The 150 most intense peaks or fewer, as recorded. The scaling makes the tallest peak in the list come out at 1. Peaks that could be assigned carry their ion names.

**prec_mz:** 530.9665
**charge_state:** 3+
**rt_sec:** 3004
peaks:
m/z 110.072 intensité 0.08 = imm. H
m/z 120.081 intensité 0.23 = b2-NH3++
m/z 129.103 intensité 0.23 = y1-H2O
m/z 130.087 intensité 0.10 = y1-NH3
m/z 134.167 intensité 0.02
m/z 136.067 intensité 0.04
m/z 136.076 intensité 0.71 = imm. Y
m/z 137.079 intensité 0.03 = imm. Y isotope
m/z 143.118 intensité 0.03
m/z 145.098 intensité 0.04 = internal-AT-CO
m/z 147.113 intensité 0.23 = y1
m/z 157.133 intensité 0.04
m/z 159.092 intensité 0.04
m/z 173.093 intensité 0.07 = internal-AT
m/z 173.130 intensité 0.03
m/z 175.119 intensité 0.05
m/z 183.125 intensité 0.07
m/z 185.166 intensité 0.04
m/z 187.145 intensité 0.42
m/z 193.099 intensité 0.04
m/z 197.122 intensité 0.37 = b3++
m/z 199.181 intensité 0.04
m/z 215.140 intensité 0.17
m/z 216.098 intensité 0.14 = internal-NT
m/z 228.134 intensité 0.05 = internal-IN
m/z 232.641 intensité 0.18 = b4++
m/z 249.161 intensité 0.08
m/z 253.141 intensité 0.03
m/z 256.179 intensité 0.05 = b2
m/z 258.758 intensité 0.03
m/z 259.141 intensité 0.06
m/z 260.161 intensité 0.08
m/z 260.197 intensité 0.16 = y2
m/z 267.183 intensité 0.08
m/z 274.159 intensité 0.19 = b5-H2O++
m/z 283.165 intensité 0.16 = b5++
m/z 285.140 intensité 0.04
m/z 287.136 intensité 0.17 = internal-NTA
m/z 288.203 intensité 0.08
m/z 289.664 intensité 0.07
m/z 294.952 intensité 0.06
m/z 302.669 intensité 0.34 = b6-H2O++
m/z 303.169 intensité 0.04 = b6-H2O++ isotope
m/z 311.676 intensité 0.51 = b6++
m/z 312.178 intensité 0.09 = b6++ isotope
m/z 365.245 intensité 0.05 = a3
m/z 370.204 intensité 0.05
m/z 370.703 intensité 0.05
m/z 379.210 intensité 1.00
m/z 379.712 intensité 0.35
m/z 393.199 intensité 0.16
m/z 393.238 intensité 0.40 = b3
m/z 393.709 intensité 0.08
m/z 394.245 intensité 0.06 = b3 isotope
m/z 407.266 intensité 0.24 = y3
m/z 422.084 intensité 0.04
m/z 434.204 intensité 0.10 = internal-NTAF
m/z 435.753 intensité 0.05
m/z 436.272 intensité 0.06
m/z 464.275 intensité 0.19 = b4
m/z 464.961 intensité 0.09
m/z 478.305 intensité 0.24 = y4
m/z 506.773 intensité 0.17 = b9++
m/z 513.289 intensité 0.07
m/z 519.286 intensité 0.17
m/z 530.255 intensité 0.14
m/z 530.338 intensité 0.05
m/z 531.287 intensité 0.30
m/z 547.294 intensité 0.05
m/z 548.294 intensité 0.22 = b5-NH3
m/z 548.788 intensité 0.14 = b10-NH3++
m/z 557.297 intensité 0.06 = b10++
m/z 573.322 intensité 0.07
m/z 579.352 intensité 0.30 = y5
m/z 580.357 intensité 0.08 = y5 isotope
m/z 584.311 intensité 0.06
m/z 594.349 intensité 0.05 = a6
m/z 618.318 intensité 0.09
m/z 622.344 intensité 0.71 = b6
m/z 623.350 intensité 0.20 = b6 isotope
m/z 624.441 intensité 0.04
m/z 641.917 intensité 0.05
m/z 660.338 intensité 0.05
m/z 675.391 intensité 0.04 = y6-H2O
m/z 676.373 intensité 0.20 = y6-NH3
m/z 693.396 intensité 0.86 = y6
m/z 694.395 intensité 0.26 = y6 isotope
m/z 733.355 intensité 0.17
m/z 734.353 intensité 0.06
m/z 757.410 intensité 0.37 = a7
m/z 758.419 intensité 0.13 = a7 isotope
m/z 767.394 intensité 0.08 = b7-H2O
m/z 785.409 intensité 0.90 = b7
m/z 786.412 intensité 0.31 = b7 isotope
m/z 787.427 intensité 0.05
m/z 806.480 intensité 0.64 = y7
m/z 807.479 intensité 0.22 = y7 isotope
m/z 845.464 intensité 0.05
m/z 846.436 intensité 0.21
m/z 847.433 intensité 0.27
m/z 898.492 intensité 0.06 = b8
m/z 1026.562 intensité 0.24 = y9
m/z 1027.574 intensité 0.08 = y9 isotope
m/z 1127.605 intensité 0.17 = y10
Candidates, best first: {"RVHATGYINTAFLK": "near certain, 99%"}
Molecular formula: C73H115N21O19 | Precursor error: +6.2 ppm | Matched intensity: 68% | Backbone bonds with an ion: 12 of 13 | From protein: Amine oxidase [copper-containing] 2 (AOC2, O75106) | Order taken from the database: R1-V2

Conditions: Derived from Homo sapiens. Fragmentation used: HCD.